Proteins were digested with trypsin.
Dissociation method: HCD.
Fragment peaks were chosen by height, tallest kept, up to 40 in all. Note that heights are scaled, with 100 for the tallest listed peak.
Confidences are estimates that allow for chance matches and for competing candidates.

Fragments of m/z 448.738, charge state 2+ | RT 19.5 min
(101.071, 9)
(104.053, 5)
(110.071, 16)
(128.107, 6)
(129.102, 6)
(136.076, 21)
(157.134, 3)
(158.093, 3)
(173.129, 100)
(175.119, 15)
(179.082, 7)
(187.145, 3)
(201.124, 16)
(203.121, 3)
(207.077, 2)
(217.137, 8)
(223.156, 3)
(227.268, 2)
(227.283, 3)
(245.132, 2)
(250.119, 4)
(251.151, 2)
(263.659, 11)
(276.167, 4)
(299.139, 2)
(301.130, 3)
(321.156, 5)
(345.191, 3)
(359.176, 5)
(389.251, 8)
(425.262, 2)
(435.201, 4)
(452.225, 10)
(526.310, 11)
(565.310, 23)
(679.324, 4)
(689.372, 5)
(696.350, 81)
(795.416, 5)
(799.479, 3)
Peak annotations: imm(M) 104.053; imm(Y) 136.076; y1-NH3 158.093; a2 173.129; y1 175.119; b2 201.124; int. ML-CO 217.137; int. ML 245.132; y2-NH3 321.156; int. MLN 359.176; y3-NH3 435.201; y3 452.225; y4 565.310; y5-NH3 679.324; y5 696.350; y6 795.416
Best candidate: TVMLNYR
Chance of being right: 99%
Close rivals: -
Mods: none; Calculated monoisotopic mass: 895.4586 Da; Matched intensity: 72%; Bonds covered: 5 of 6; Stretches of unproven order: N5-Y6